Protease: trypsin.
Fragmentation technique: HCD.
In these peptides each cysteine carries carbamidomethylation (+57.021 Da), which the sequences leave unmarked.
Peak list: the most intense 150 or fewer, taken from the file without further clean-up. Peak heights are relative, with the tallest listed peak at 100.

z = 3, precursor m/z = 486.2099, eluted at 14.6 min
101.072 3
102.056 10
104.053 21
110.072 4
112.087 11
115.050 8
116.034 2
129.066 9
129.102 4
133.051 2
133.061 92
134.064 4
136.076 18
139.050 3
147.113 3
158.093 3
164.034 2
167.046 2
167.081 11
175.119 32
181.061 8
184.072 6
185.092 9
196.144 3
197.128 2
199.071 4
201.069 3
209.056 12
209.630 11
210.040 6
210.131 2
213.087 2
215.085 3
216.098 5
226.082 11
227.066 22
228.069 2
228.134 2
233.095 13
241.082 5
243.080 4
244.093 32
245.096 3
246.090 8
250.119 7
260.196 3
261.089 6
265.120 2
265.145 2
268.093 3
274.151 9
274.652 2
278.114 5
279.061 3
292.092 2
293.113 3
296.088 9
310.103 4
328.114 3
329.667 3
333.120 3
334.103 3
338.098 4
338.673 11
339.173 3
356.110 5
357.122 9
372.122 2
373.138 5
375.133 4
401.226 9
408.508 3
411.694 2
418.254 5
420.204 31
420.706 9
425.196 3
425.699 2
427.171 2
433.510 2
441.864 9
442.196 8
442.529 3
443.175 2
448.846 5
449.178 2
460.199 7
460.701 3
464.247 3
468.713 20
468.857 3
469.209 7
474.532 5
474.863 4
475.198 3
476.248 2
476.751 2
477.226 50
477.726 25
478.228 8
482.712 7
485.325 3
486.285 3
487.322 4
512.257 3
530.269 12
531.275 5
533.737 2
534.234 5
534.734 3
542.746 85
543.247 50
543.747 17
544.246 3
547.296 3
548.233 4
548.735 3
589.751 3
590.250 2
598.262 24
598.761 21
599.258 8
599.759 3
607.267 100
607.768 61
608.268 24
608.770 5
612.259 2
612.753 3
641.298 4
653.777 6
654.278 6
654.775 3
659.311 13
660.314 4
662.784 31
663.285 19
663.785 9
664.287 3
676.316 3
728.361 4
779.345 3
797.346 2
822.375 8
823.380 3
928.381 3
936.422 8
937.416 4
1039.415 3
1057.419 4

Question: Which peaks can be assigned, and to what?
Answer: 101.07 immonium Q; 102.06 immonium E; 104.05 immonium M; 112.09 immonium R-NH3; 136.08 immonium Y; 158.09 y1-NH3; 175.12 y1; 209.63 y3^2+; 210.13 y3^2+ iso1; 216.10 a2; 226.08 b2-H2O; 227.07 b2-NH3; 228.07 b2-NH3 iso1; 233.10 int(EM-CO); 243.08 int(EM-H2O); 244.09 b2; 245.10 b2 iso1; 246.09 int(MN); 250.12 int(NY-CO); 261.09 int(EM); 265.12 int(YE-CO); 265.15 y4-H2O^2+; 274.15 y4^2+; 274.65 y4^2+ iso1; 278.11 int(NY); 293.11 int(YE); 329.67 y5-H2O^2+; 338.67 y5^2+; 339.17 y5^2+ iso1; 356.11 b3-NH3; 357.12 int(EMN-H2O); 373.14 b3; 375.13 int(EMN); 401.23 y3-NH3; 411.69 y6-NH3^2+; 418.25 y3; 420.20 y6^2+; 420.71 y6^2+ iso1; 468.71 y7-NH3^2+; 477.23 y7^2+; 477.73 y7^2+ iso1; 478.23 y7^2+ iso2; 530.27 y4-NH3; 531.28 y4-NH3 iso1; 533.74 y8-H2O^2+; 534.23 y8-NH3^2+; 534.73 y8-NH3^2+ iso1; 542.75 y8^2+; 543.25 y8^2+ iso1; 543.75 y8^2+ iso2; 544.25 y8^2+ iso3; 547.30 y4; 598.26 y9-H2O^2+; 598.76 y9-H2O^2+ iso1; 599.26 y9-H2O^2+ iso2; 599.76 y9-H2O^2+ iso3; 607.27 y9^2+; 607.77 y9^2+ iso1; 608.27 y9^2+ iso2; 608.77 y9^2+ iso3; 659.31 y5-NH3; 660.31 y5-NH3 iso1; 662.78 y10-NH3^2+; 663.29 y10-NH3^2+ iso1; 663.79 y10-NH3^2+ iso2; 664.29 y10-NH3^2+ iso3; 822.38 y6-NH3; 823.38 y6-NH3 iso1; 936.42 y7-NH3

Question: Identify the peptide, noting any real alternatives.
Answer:
1. DQEMNYEESRR, almost certain, 99%

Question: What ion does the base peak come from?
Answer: That peak, m/z 607.267, is y9^2+: the last 9 residues (EMNYEESRR), charge 2+.

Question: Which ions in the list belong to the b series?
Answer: b2 and b3.

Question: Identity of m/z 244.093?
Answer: The ion at m/z 244.093 is b2, corresponding to the first 2 residues (DQ), charge 1+.

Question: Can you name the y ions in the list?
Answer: y1, y3, y4, y5, y6, y7, y8 and y9.